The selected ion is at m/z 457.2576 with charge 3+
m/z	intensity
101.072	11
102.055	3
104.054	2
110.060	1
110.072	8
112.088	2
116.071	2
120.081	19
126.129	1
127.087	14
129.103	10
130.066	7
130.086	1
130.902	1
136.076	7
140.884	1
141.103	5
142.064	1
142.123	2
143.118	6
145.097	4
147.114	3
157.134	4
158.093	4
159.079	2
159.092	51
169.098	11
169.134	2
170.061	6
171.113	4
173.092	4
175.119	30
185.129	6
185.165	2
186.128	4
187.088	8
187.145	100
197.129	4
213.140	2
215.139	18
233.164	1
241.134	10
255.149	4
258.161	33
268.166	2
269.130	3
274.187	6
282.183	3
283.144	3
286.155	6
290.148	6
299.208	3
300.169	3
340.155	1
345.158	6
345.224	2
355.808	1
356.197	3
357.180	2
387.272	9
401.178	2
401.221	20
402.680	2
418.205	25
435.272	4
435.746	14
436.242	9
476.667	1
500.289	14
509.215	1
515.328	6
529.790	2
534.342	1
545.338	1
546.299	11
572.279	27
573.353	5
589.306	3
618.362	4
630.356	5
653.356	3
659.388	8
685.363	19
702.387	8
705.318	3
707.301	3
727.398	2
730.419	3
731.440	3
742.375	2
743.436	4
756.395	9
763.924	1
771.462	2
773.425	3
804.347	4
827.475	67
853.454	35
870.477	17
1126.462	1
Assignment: TLWVPALK(+43.01)QDR (prob. 90%)
Precursor error: -0.3 ppm
Bond coverage: 9 of 10
Species: Enterobacter cloacae
Residues the ladder does not order: T1-L2
Interpreted peaks:
  101.072 immonium Q
  112.088 immonium R-NH3
  141.103 int(PA-CO)
  157.134 int(AL-CO)
  158.093 y1-NH3
  159.092 immonium W
  169.098 int(PA)
  175.119 y1
  185.129 int(AL)
  187.145 a2
  197.129 b2-H2O
  215.139 b2
  268.166 int(VPA)
  282.183 int(PAL)
  286.155 y4-H2O++
  290.148 y2
  300.169 int(LW)
  401.178 y3-NH3
  401.221 b3
  418.205 y3
  435.746 y7++
  500.289 b4
  572.279 y4-NH3
  589.306 y4
  685.363 y5-NH3
  702.387 y5
  756.395 y6-NH3
  773.425 y6
  853.454 y7-NH3
  870.477 y7

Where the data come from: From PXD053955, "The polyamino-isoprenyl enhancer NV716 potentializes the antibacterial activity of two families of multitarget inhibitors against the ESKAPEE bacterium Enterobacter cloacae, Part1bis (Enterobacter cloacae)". Organism of origin: Enterobacter cloacae. The sample: strain: ATCC 23355; material: cell lysate; extract: streptavidin enrichment of click-labelled proteins. Digestion enzyme: trypsin. Recorded on Q Exactive Plus. Multiply charged fragments may be listed at their singly charged m/z, since the data were charge-deconvoluted.